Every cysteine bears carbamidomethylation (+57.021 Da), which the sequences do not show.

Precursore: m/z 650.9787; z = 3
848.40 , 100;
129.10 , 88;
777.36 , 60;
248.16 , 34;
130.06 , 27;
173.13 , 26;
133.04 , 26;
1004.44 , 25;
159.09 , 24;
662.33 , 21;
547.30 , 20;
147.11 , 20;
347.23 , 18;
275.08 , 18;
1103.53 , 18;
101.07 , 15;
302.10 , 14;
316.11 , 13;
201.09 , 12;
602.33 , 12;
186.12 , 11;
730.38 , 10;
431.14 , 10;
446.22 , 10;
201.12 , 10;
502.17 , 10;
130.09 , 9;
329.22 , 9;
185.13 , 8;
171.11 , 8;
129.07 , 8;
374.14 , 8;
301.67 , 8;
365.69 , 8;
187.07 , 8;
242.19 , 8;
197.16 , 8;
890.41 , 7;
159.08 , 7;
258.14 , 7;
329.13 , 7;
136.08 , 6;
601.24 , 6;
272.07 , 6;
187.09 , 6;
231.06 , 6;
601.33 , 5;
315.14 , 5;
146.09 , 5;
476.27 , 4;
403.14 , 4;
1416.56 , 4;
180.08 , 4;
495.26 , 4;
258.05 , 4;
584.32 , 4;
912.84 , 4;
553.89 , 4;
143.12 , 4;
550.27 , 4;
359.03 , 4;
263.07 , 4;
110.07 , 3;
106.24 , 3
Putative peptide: KISSWQCNVADDAEVTK, near certain, 99%
Calculated mass: 1949.9153 Da | Intensity explained: 80% | Source protein: D-arabinitol 2-dehydrogenase [ribulose-forming] (DASC09_033790, A0AAV5QMT1) | Precursor neutral mass: 1949.914 Da | Stretches of unproven order: K1-I2, S4-W5
Fragment annotation: 101.07 = Q immonium, 129.10 = y1-H2O, 130.09 = y1-NH3, 133.04 = C(cam) immonium, 143.12 = internal VA-CO, 147.11 = y1, 159.08 = internal AD-CO, 159.09 = W immonium, 171.11 = internal VA, 173.13 = internal IS-CO, 187.07 = internal AD, 201.09 = internal AE, 201.12 = internal IS, 231.06 = internal DD, 242.19 = b2, 248.16 = y2, 275.08 = internal CN, 301.67 = b5++, 302.10 = internal ADD, 315.14 = internal WQ, 316.11 = internal DAE, 329.22 = b3, 347.23 = y3, 365.69 = b6++, 403.14 = internal QCN, 431.14 = internal DDAE, 476.27 = y4, 547.30 = y5, 584.32 = b5-H2O, 602.33 = b5, 662.33 = y6, 730.38 = b6, 777.36 = y7, 848.40 = y8, 890.41 = b7, 1004.44 = b8, 1103.53 = b9

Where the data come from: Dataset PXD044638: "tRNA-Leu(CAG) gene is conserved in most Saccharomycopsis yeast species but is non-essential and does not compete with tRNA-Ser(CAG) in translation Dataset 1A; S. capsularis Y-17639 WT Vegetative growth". Origin (species): Saccharomycopsis capsularis. Sample conditions: strain: NRRL Y-17639; genotype: wild type; material: cells; medium: YPD agar; time: vegetative growth, 3 days. Proteins were subjected to digestion with trypsin. The instrument was Q Exactive. Where isotope peaks gave a fragment's charge, it was converted to its singly charged m/z.